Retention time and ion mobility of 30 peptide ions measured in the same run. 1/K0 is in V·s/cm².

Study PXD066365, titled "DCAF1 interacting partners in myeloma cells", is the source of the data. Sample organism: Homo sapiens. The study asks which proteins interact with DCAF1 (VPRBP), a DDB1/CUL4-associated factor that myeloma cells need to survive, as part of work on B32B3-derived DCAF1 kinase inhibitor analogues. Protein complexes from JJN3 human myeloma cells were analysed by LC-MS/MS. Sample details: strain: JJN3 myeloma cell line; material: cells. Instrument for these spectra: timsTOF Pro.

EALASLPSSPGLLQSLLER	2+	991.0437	108.3	1.175
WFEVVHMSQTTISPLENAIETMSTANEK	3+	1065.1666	109.2	1.105
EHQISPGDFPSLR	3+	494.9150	66.4	0.787
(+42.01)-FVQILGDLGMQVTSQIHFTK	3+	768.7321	99.4	0.937
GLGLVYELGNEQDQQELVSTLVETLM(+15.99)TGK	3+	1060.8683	117.2	1.177
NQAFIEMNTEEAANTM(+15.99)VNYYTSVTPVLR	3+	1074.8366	108.4	1.091
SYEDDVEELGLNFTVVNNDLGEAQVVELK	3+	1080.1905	111.2	1.056
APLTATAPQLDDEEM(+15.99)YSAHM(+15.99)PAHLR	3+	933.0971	66.4	1.045
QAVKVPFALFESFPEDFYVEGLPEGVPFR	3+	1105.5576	115.4	1.077
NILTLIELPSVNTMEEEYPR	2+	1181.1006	110.5	1.274
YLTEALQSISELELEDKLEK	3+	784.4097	100.6	1.011
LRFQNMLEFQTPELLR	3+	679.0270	100.1	0.870
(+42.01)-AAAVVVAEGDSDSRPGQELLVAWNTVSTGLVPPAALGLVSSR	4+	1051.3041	118.8	1.271
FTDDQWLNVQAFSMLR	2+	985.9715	108.6	1.141
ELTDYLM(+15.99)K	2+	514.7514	74.5	0.832
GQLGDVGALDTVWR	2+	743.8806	91.9	0.979
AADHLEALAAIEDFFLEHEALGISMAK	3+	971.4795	114.8	1.172
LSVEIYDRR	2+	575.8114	50.6	0.903
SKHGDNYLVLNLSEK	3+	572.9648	59.4	0.795
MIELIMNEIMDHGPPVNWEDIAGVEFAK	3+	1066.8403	115.1	1.079
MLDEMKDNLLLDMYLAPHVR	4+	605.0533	102.0	0.904
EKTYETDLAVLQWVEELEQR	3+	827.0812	111.1	0.958
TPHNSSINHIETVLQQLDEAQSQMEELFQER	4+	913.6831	111.5	0.942
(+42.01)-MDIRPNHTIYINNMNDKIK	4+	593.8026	73.5	0.881
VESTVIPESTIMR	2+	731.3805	72.0	0.986
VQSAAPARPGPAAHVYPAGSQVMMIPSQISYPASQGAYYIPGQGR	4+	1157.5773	94.0	1.012
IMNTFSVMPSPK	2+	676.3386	76.2	0.967
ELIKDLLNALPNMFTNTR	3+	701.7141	112.6	0.935
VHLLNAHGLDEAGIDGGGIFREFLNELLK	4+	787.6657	113.1	1.033
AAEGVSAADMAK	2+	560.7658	39.5	0.865